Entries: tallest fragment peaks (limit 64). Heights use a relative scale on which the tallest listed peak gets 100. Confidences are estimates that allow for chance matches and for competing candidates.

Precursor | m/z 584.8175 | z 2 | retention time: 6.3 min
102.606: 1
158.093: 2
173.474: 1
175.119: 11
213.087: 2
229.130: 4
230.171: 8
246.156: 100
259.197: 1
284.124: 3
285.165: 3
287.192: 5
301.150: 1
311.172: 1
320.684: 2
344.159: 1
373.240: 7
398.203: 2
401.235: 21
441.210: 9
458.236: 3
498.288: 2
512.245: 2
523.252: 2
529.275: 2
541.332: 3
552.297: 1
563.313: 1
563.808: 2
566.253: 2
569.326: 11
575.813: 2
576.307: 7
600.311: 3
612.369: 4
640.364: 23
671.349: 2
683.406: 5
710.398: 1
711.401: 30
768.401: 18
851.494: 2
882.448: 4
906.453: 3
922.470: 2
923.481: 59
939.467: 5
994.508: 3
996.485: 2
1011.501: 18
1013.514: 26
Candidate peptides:
* [+229.1629]-GNPAAAPDAR (prob. 99%)
Calculated mass: 1167.6199 Da | Explained intensity: 83% | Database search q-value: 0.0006 | Species: Chlamydomonas reinhardtii | Precursor neutral mass: 1167.620 Da | Residues the ladder does not order: P7-D8
Peak annotations: {"y1": 175.119, "y2": 246.156, "y4": 458.236, "y5": 529.275, "y6": 600.311, "y7": 671.349, "y8": 768.401, "y9": 882.448, "b1": 287.192, "b2": 401.235, "b3": 498.288, "b4": 569.326, "b5": 640.364, "b6": 711.401, "b8": 923.481, "y1-17": 158.093, "y2-17": 229.130, "y3-17": 344.159, "y4-17": 441.210, "y5-17": 512.245, "b4-17": 552.297, "b8-17": 906.453, "a1": 259.197, "a2": 373.240, "a4": 541.332, "a5": 612.369, "a6": 683.406, "precursor-18^2": 575.813, "precursor-17^2": 576.307, "internal PD": 213.087, "internal APD": 284.124, "internal PAAA": 311.172, "internal PAAAPD": 523.252, "whole tag": 230.171}

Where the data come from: The sample was obtained from Chlamydomonas reinhardtii. Sample conditions: material: extracellular vesicles from culture medium. Enzyme: trypsin. Instrument: Orbitrap Fusion, HCD.